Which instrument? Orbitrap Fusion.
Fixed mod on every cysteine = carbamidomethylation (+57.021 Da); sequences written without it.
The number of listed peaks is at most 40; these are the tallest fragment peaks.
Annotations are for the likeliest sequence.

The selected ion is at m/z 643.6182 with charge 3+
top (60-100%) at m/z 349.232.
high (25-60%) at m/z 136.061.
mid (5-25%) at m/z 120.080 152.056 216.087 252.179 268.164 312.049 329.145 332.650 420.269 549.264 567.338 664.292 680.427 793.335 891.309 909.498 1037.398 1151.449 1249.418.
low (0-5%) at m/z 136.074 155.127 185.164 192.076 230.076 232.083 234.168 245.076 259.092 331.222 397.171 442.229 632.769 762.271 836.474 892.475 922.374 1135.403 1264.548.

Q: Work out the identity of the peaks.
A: 349.23: y3; 252.18: y2; 268.16: b2; 664.29: b6-H3PO4; 120.08: F immonium; 567.34: y5; 420.27: y4; 793.34: b7-H3PO4; 1249.42: b10; 332.65: b6-H3PO4++; 1151.45: b10-H3PO4; 549.26: b5-H3PO4; 909.50: y8; 680.43: y6; 891.31: b7; 1037.40: b9-H3PO4; 762.27: b6; 632.77: b11-H3PO4++; 234.17: y2-H2O; 155.13: y1; 331.22: y3-H2O; 892.48: y8-NH3; 230.08: internal-DN; 922.37: b8-H3PO4; 245.08: internal-DE; 1264.55: b11-H3PO4; 259.09: internal-EE; 397.17: b7-H3PO4++

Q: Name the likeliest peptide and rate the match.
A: R[+10.0083]TPS[+79.9663]DDEEDNLFAPPK[+8.0142]
Assignment confidence: high, 90%
Runners-up: R[+10.0083]T[+79.9663]PSDDEEDNLFAPPK[+8.0142] (very low, 5%)
The site of the modification is ambiguous.

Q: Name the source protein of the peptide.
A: WASH complex subunit 2A (WASHC2A, Q641Q2), residues 330 to 345; the same sequence is also encoded elsewhere (other genes: 1).

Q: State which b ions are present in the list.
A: b2, b6, b7 and b10.

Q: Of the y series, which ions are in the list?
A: y1, y2, y3, y4, y5, y6 and y8.

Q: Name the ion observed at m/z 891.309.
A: The signal at m/z 891.309 is annotated b7: the first 7 residues (RTPSDDE), charge 1+.